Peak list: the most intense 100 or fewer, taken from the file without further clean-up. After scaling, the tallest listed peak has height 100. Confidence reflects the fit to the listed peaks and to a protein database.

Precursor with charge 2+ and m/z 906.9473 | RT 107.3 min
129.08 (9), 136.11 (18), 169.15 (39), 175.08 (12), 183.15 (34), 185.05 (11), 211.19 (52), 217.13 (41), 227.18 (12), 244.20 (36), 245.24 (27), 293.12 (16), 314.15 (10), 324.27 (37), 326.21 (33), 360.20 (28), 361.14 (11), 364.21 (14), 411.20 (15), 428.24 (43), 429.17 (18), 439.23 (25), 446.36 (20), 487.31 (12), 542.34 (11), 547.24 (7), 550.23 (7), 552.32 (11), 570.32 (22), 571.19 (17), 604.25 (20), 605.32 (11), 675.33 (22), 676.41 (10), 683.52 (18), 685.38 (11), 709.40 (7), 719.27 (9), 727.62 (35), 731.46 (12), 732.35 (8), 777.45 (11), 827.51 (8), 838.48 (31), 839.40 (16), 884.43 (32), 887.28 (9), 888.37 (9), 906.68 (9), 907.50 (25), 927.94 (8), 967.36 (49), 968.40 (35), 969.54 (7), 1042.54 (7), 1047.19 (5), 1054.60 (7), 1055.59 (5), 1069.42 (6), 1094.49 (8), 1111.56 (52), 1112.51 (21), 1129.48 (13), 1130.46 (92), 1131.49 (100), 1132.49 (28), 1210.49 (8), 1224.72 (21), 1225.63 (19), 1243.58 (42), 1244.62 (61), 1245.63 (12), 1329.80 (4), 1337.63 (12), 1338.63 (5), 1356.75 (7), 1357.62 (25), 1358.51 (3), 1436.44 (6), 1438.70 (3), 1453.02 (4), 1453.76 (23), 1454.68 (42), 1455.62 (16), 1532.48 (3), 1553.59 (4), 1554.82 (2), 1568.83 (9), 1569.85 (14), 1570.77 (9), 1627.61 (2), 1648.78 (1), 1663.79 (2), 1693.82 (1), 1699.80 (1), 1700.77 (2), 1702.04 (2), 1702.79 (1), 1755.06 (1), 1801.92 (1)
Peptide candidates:
#1 LMDPLLYEYAGTW(ox)PK, highly likely
Modified residues: oxidation on W13
Elemental formula: C86H125N17O24S
Explained intensity: 41%
Backbone bonds with an ion: 13 of 14
Observed mass: 1811.880 Da
Fragment matches: 129.08 -> y1-H2O | 136.11 -> imm(Y) | 217.13 -> a2 | 227.18 -> b2-H2O or y2-NH3 | 244.20 -> y2 | 360.20 -> b3 | 428.24 -> y3-H2O | 439.23 -> b4-H2O | 446.36 -> y3 | 542.34 -> a5 | 547.24 -> y4 | 552.32 -> b5-H2O | 570.32 -> b5 | 604.25 -> y5 | 605.32 -> y5 iso1 | 675.33 -> y6 | 676.41 -> y6 iso1 | 683.52 -> b6 | 727.62 -> y12²⁺ | 838.48 -> y7 | 839.40 -> y7 iso1 | 967.36 -> y8 | 968.40 -> y8 iso1 | 1130.46 -> y9 | 1243.58 -> y10 | 1356.75 -> y11 | 1453.76 -> y12 | 1568.83 -> y13 | 1569.85 -> b13 | 1570.77 -> b13 iso1 | 1648.78 -> b14-H2O | 1699.80 -> y14

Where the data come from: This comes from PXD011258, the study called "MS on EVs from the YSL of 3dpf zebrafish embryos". Biological source: Danio rerio. The study characterises extracellular vesicles (exosomes) in zebrafish using CD63-pHluorin as a marker. EVs from cultured zebrafish fibroblasts were profiled first. Then EVs from dissociated 3 dpf embryos expressing CD63-pHluorin in the yolk syncytial layer were enriched by GFP-trap and compared with a background pull-down from non-expressing control embryos. Recorded for this sample: material: extracellular vesicles. Digestion was done with trypsin. Fragmentation: HCD; instrument: LTQ Orbitrap. Fragment m/z values are accurate only to about 0.5.